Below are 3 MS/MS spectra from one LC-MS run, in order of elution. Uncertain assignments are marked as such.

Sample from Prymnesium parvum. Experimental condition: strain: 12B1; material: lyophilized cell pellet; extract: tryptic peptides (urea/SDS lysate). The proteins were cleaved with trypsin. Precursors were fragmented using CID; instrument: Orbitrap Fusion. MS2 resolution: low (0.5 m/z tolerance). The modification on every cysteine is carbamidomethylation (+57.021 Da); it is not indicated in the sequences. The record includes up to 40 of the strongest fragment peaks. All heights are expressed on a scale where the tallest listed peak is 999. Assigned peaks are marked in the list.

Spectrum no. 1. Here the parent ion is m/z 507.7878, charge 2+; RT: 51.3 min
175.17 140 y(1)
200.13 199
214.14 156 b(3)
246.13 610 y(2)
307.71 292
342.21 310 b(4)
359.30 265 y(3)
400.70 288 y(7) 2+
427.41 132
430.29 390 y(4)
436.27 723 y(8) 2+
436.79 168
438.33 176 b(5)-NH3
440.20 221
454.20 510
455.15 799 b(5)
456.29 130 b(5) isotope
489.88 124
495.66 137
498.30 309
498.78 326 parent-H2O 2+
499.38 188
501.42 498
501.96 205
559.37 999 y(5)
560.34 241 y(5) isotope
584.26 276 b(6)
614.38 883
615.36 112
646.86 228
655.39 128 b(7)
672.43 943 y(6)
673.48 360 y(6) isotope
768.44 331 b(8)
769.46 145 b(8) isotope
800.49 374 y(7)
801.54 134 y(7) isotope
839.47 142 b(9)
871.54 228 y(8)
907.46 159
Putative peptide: AAAQIEALAR via the M+1 peak
Chance of being right: 0.99
Protein match: Myosin motor domain-containing protein (AB1Y20_007233, A0AB34IVI2)
Observed mass: 1013.561 Da (M+1 peak)
Order taken from the database: none

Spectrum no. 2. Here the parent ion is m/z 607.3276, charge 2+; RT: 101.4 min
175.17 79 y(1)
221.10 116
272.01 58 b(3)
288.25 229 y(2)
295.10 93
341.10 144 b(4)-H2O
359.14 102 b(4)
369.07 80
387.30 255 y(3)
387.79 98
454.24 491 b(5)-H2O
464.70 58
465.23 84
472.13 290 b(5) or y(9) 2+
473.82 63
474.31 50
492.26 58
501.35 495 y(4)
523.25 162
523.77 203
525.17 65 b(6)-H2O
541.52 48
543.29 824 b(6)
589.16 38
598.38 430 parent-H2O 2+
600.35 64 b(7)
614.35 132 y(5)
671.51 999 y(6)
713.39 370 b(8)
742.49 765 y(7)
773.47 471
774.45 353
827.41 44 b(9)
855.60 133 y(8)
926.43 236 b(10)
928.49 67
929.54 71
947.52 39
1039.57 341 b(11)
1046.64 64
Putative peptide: (fo)-DAGSIAGLNVLR
Chance of being right: 0.85
Observed mass: 1212.641 Da
Order taken from the database: D1-G3

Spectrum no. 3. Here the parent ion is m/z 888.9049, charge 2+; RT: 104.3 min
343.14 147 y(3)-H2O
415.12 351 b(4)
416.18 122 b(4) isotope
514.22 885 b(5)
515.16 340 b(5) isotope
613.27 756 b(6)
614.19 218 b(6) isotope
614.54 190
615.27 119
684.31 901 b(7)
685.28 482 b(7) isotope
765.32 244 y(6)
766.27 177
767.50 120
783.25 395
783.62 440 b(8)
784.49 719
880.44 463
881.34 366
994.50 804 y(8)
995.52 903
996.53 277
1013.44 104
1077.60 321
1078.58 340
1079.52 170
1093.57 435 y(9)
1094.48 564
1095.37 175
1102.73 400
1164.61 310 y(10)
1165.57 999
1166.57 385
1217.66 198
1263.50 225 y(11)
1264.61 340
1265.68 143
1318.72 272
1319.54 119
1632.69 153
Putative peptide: (fo)-EGAEVVAVNDPFCDVK
Chance of being right: 0.40
Observed mass: 1775.795 Da